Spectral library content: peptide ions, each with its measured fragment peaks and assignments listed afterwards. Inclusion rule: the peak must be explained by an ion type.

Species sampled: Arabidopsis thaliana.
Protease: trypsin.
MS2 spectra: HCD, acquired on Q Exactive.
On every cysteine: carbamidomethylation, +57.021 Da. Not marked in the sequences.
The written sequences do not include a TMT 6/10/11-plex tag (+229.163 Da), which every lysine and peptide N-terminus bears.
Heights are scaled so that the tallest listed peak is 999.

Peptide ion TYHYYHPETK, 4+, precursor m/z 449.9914
```
m=110.072;h=999 (immonium H)
m=136.076;h=217 (immonium Y)
m=199.108;h=101 (PE-CO internal)
m=227.104;h=65 (PE internal)
m=228.111;h=15 (PE internal M+1)
m=230.171;h=174 (intact tag)
m=273.135;h=56 (YH-CO internal)
m=301.129;h=42 (YH internal)
m=303.227;h=19 (a1)
m=316.174;h=116 (b3++)
m=331.219;h=114 (b1)
m=343.209;h=43 (y4-H2O++)
m=352.214;h=57 (y4++)
m=376.277;h=141 (y1)
m=397.707;h=72 (b4++)
m=411.741;h=22 (y5-H2O++)
m=420.749;h=19 (y5++)
m=464.195;h=39 (YHY internal)
m=466.287;h=43 (a2)
m=477.325;h=262 (y2)
m=494.283;h=166 (b2)
m=588.356;h=71 (y3-H2O)
m=589.368;h=18 (y3-H2O M+1)
m=603.351;h=37 (a3)
m=606.367;h=156 (y3)
m=631.343;h=183 (b3)
m=703.420;h=124 (y4)
m=766.411;h=33 (a4)
m=794.409;h=96 (b4)
m=929.480;h=30 (a5)
m=957.471;h=70 (b5)
```
Match probability: 90%

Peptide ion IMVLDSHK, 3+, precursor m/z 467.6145
```
m=110.071;h=827 (immonium H)
m=197.103;h=75 (SH-CO internal)
m=203.120;h=26 (MV-CO internal)
m=207.087;h=23 (SH-H2O internal)
m=225.097;h=172 (SH internal)
m=229.117;h=37 (LD internal)
m=230.169;h=613 (intact tag)
m=231.115;h=24 (MV internal)
m=257.170;h=557 (y2++)
m=291.683;h=54 (y3-H2O++)
m=300.686;h=174 (y3++)
m=315.258;h=141 (a1)
m=343.252;h=335 (b1)
m=358.200;h=43 (y4++)
m=376.274;h=999 (y1)
m=474.291;h=500 (b2)
m=513.332;h=238 (y2)
m=545.367;h=82 (a3)
m=573.361;h=435 (b3)
m=600.364;h=143 (y3)
m=686.445;h=67 (b4)
m=715.385;h=136 (y4)
m=801.471;h=223 (b5)
m=888.509;h=43 (b6)
```
Match probability: 99%